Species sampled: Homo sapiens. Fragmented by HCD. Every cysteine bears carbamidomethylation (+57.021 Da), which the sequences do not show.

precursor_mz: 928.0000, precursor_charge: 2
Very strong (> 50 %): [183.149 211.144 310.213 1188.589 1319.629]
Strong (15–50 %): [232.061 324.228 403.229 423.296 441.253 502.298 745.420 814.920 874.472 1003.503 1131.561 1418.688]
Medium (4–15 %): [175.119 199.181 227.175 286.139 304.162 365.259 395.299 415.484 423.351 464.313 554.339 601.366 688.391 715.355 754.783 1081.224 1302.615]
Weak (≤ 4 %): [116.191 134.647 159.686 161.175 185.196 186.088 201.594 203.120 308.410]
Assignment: LLPIVMGQEEGSVVVER (99%)
Molecular formula: C81H139N21O26S
Calculated mass: 1853.9921 Da
Precursor error: -3.6 ppm
Matched intensity: 89%
Organism: Homo sapiens
Peak annotations:
mz,ion
175.119,y1 +R
304.162,y2 +E
403.229,y3 +V
502.298,y4 +V
601.366,y5 +V
688.391,y6 +S
745.420,y7 +G
874.472,y8 +E
1003.503,y9 +E
1131.561,y10 +Q
1188.589,y11 +G
1319.629,y12 +M
1418.688,y13 +V
814.920,y15²⁺ +PI
227.175,b2 +LL
324.228,b3 +P
199.181,a2
183.149,int LP-CO
186.088,int GQ
211.144,int LP
310.213,int PIV
423.296,int LPIV
441.253,int PIVM